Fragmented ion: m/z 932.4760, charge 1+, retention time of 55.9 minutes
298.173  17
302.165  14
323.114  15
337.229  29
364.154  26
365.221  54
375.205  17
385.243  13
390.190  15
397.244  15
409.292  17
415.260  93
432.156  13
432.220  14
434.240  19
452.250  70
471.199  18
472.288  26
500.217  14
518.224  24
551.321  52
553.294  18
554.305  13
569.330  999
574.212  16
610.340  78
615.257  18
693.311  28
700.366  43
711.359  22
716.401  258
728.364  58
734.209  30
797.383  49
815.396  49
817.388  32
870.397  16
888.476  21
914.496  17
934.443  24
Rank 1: SEFPGPLSV, 0.99
Modified residues: none; Monoisotopic mass: 931.4651 Da; Precursor error: +3.9 ppm; Matched intensity: 78%; Bond coverage: 6 of 8; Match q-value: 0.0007; Protein match: Protein FAM171A1 (FAM171A1, Q5VUB5); Order taken from the database: S1-E2, P6-L7
Fragment annotation:
298.173  internal PLS
364.154  b3
365.221  internal PGPL
397.244  y4-H2O
415.260  y4
452.250  internal PGPLS
472.288  y5
500.217  b5-H2O
518.224  b5
551.321  y6-H2O
569.330  y6
700.366  a7
716.401  y7
728.364  b7
797.383  b8-H2O
815.396  b8

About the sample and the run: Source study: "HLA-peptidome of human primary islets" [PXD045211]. The origin of the sample is Homo sapiens. Peptides analyzed as is, no protease digest. Spectrometer: timsTOF SCP.